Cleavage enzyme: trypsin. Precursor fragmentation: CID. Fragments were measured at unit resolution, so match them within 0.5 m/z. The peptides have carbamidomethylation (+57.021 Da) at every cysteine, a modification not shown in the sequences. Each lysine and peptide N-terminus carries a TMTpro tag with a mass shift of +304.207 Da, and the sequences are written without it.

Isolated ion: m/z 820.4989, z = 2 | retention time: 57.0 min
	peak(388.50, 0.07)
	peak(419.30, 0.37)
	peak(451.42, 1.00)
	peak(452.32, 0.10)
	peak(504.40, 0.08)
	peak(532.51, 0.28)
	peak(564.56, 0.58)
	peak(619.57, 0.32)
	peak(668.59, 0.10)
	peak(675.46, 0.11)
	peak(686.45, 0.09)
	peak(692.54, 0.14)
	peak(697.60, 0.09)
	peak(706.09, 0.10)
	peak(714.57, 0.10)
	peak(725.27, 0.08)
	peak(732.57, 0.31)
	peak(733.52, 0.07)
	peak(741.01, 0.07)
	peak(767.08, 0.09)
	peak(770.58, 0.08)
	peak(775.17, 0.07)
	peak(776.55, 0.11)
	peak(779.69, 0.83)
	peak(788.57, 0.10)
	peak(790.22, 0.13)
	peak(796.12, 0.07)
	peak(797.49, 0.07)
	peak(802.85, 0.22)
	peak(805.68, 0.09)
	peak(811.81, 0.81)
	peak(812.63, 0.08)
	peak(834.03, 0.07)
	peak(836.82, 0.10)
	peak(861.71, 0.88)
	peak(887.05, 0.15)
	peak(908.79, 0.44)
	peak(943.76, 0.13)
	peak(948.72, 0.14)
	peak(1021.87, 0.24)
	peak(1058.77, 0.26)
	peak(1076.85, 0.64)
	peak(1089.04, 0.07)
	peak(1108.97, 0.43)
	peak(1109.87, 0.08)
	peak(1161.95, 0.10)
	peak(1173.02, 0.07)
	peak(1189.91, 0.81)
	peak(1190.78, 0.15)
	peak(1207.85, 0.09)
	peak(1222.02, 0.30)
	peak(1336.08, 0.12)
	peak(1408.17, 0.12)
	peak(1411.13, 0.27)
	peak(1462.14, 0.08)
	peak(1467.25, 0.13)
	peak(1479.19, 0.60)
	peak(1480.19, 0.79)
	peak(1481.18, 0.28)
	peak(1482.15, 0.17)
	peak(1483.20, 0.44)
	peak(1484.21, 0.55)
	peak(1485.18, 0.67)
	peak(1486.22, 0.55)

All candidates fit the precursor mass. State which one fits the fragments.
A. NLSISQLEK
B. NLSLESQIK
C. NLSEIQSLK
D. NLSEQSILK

Select B (NLSLESQIK). For the b and y ions, the match counts are 10 for A, 16 for B, 12 for C and 10 for D.

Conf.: very high, 99%
Assignments:
m/z 451.42: y1
m/z 861.71: b5
m/z 779.69: y4
m/z 1189.91: b8
m/z 811.81: parent-18^2+
m/z 1076.85: b7
m/z 564.56: y2
m/z 908.79: y5
m/z 1108.97: y7
m/z 419.30: b1
m/z 619.57: b3
m/z 732.57: b4
m/z 1222.02: y8
m/z 532.51: b2
m/z 1058.77: b7-18
m/z 1021.87: y6
m/z 1190.78: b8 M+1
m/z 948.72: b6
m/z 692.54: y3
m/z 452.32: y1 M+1
m/z 714.57: b4-18
m/z 504.40: a2
m/z 1109.87: y7 M+1
m/z 1173.02: b8-17
m/z 733.52: b4 M+1